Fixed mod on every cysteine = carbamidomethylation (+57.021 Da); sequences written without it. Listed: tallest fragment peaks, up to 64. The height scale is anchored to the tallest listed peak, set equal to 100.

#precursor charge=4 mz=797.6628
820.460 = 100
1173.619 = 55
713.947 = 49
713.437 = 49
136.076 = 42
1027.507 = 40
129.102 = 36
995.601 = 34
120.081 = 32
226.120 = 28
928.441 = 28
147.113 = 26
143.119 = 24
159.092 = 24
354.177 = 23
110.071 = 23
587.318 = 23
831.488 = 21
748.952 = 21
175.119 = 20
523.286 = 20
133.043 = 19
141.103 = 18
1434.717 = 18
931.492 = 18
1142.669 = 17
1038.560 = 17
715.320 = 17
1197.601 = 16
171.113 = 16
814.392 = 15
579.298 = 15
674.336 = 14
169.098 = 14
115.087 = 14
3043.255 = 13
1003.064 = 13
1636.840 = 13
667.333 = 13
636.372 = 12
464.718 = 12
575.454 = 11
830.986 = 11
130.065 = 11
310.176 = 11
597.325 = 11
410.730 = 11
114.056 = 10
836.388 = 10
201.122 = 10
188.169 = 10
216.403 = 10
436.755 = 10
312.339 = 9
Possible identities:
#1 LAQEGSEVNVIGIGTSVVTCPQQPSLGGVYK	fairly confident, 90%
PTMs: only the fixed ones; Chemical formula: C138H227N37O47S; Precursor mass error: -0.3 ppm; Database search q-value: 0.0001; Protein's organism: Homo sapiens; Order taken from the database: L1-E7, I11-G12, I13-V18, P21-Q23, P24-S25, G27-V29
Ions assigned:
147.113 y1
310.176 y2
523.286 y5
636.372 y6
820.460 y8
410.730 y8^2+
1173.619 y11
587.318 y11^2+
667.333 y12^2+
1434.717 y13
715.320 b7
814.392 b8
928.441 b9
1027.507 b10
1197.601 b12
129.102 y1-H2O
931.492 y9-NH3
1636.840 b17-H2O
143.119 int. IG-CO
171.113 int. IG
201.122 int. VT
226.120 int. PQ
354.177 int. PQQ
133.043 imm(C(cam))
136.076 imm(Y)

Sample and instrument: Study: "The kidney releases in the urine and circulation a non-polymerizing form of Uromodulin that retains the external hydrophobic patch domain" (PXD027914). The sample comes from Homo sapiens. enzyme=trypsin. Frag. method: HCD.